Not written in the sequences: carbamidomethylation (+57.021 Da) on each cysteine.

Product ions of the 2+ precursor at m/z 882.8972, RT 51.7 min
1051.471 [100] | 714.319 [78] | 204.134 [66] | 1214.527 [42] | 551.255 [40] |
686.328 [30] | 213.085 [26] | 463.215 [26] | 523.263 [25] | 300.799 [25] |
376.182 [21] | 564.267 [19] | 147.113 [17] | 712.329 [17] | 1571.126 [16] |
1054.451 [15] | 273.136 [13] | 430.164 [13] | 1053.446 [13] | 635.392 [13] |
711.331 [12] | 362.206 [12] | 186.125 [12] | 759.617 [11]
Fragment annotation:
1051.47: y10
714.32: b6
204.13: y2
1214.53: y11
551.26: b5
686.33: a6
463.22: y5
523.26: a5
376.18: y4
564.27: y6
147.11: y1
1054.45: b9
711.33: y7
186.13: y2-H2O
Putative peptide: VGQEHYPNEFTSGDGK (confidence 0.99)
Modifications: none; Formula: C76H109N21O28; Error: +2.7 ppm; Explained intensity: 76%; Source protein: Beta-ureidopropionase (Upb1, Q03248); Protein positions: 289-304; Observed mass: 1763.780 Da

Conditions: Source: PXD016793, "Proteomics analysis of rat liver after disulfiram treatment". Biological source: Rattus norvegicus. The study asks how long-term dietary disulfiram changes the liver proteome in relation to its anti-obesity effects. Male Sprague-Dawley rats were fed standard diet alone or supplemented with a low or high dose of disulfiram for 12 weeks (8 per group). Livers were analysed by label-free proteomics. Sample details: strain: Sprague-Dawley; material: liver; treatment: none (standard diet alone); dose: 0 mg/kg body weight; medium: standard diet; time: 12 weeks. The peptides result from digestion with trypsin. How were the spectra acquired? On Q Exactive, using HCD.